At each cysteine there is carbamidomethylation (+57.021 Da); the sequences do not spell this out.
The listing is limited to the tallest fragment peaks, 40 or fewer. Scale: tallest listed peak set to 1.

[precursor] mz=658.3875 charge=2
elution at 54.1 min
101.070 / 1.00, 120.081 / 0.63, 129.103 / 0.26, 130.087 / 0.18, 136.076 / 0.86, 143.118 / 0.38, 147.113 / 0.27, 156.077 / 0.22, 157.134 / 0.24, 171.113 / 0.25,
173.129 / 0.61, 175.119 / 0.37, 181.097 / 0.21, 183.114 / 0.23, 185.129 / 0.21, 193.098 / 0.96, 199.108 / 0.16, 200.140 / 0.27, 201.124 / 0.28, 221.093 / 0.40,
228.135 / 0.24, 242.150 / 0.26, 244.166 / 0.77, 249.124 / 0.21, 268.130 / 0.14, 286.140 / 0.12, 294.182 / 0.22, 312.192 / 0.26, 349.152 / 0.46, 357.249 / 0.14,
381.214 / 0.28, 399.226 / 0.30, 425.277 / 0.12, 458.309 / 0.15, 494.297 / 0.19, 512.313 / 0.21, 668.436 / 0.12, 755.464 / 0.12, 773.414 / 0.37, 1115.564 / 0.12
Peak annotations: 147.113 y1 +K; 244.166 y2 +P; 357.249 y3 +I; 668.436 y6 +PTI; 755.464 y7 +S; 221.093 b2 +GY; 349.152 b3 +Q; 129.103 y1-H2O; 130.087 y1-NH3; 193.098 a2; 268.130 int(SPT-H2O); 286.140 int(SPT); 294.182 int(PTI-H2O); 312.192 int(PTI); 399.226 int(LSPT); 425.277 int(PTII); 101.070 imm. Q; 136.076 imm. Y
First choice: GYQVLSPTIIPK (near certain, 99%)
PTMs: none
Explained intensity: 52%
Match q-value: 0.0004
Protein: SH3b domain-containing protein (HMPREF9195_01378, A0AA87NLI9)
Precursor neutral mass: 1314.760 Da
Order not shown by the fragments: G1-Y2, V4-L5, P7-I9

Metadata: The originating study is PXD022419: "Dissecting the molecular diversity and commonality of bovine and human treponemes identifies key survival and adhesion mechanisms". The sample: organism: Treponema sp. T19; material: cell pellet. Protease for the digest: trypsin. Acquisition instrument: Q Exactive.